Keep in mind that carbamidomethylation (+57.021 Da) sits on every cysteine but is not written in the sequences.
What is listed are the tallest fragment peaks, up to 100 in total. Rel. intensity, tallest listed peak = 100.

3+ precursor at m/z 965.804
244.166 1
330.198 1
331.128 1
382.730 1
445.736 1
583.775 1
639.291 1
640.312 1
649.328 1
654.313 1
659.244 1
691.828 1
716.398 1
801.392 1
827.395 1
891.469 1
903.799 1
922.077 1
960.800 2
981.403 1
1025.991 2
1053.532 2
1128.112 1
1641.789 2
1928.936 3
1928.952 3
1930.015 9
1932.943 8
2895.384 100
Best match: EGRPTTPIADESAGTDMLYSSGTTGRPK
Confidence: 90%
Mods: none; Formula: C120H195N35O46S; Calculated monoisotopic mass: 2894.3716 Da; Explained intensity: 73%; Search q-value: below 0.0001; Precursor neutral mass: 2894.390 Da; Order not shown by the fragments: E1-S12, A13-G14, T15-D16, M17-L18, T23-R26, P27-K28
Peak labels:
2895.38	p
1053.53	y10
1641.79	y16
691.83	b14++
445.74	y9++
649.33	y12++
244.17	y2
716.40	y7
654.31	b13-H2O++
330.20	y6++

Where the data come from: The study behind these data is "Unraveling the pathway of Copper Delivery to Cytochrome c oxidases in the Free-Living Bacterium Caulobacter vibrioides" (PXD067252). Sample from Caulobacter vibrioides NA1000. Conditions of this sample: strain: NA1000; material: whole cells. Proteins were cut into peptides with trypsin. Spectrometer: timsTOF Pro.